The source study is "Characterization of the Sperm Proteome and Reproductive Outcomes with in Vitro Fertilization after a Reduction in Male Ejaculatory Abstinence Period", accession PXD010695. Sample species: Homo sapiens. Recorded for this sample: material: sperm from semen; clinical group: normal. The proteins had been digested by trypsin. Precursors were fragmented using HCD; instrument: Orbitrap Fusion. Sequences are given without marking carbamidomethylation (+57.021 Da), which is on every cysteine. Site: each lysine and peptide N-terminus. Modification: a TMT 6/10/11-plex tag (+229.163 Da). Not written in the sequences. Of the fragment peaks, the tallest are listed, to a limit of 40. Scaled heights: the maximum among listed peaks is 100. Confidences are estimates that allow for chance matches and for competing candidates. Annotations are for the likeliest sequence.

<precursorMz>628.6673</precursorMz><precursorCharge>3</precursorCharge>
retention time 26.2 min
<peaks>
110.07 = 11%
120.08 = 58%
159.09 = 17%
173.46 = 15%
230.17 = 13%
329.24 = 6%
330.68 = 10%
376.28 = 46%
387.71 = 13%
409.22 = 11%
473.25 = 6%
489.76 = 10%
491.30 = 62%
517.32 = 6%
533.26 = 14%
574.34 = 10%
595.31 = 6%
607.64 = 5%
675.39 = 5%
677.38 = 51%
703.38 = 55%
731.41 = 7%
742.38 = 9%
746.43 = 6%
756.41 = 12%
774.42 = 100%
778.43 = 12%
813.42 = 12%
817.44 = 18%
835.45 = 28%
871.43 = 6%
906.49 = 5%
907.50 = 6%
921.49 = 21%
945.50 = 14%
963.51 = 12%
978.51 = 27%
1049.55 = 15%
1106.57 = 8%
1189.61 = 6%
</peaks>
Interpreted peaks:
ion	m/z
y1 +K	376.28
y2 +D	491.30
y3 +W	677.38
y4 +T	778.43
y5 +G	835.45
y6 +A	906.49
y7 +G	963.51
b1 +V	329.24
b3 +ST	517.32
b4 +G	574.34
b5 +E	703.38
b6 +A	774.42
b7 +F	921.49
b8 +G	978.51
b9 +A	1049.55
b10 +G	1106.57
y3-NH3++	330.68
y5-H2O	817.44
y5-H2O++	409.22
y7-H2O	945.50
y7-H2O++	473.25
b6-H2O	756.41
b11-H2O	1189.61
a5	675.39
a6	746.43
immonium F	120.08
immonium W	159.09
cleaved tag	230.17
Plausible peptides:
#1 VSTGEAFGAGTWDK, secure, 99%
Modifications: only the fixed ones
Chemical formula: C79[13C]8H132N18[15N]2O26
Intensity explained: 85%
Bonds covered: 12 of 13
Source protein: Polyunsaturated fatty acid lipoxygenase ALOX15B (ALOX15B, O15296)
Observed mass: 1882.980 Da